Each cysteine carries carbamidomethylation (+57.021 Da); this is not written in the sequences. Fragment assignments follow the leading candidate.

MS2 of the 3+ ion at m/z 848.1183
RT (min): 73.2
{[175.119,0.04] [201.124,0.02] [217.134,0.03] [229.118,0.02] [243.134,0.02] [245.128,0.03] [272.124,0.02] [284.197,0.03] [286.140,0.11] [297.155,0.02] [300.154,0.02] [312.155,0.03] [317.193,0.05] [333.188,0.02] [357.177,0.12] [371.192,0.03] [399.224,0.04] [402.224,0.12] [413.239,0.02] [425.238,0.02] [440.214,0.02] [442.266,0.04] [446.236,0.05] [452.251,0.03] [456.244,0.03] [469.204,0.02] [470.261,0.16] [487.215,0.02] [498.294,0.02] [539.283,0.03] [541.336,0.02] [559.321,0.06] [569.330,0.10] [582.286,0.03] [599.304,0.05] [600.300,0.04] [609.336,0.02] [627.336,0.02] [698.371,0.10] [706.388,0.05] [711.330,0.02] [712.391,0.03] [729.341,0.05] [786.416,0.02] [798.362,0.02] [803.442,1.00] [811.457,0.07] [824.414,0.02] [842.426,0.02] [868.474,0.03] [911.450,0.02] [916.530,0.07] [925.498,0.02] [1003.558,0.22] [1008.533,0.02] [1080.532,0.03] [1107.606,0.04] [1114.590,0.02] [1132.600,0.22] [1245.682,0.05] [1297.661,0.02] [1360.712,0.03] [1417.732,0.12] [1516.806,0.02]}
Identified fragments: y1 (175.119), y3 (317.193), y4 (446.236), y5 (559.321), y6 (706.388), y7 (803.442), y7^2+ (402.224), y8 (916.530), y9 (1003.558), y10 (1132.600), y11 (1245.682), y12 (1360.712), y13 (1417.732), y14 (1516.806), b3 (286.140), b4 (357.177), b5 (470.261), b6 (569.330), b7 (698.371), b8 (811.457), b9 (868.474), b10 (925.498), b14 (1297.661), y7-NH3 (786.416), y10-H2O (1114.590), b5-H2O (452.251), b11-H2O (1008.533), b12-H2O (1107.606), a5 (442.266), a6 (541.336), int. TV (201.124), int. PF-CO (217.134), int. VE (229.118), int. EI (243.134), int. PF (245.128), int. VGD (272.124), int. VAL (284.197), int. EIG (300.154), int. DVAL (399.224), int. ALVE (413.239)
Call: ADVALVEIGGTVGDIESLPFLEAAR (high)
Calculated mass: 2541.3326 Da | Precursor mass error: +0.2 ppm | Bonds covered: 21 of 24 | From protein: CTP synthase (pyrG, Q0KCE5) | Position in protein: 138-162 | Precursor neutral mass: 2541.333 Da | Order taken from the database: A1-V3

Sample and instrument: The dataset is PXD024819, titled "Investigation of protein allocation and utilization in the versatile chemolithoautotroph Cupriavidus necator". Sample from Cupriavidus necator H16. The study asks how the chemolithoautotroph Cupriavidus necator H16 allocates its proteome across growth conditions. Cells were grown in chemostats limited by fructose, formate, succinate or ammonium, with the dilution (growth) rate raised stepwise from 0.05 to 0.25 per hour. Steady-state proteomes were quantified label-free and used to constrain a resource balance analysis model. Sample conditions: strain: H16 (DSM 428); genome: GCA_000009285.2; material: whole cells; setting: chemostat steady state; medium: minimal medium, ammonium limitation (fructose carbon source); dilution rate: 0.25 per hour. Digestion: trypsin. Which instrument and fragmentation? Q Exactive HF and HCD.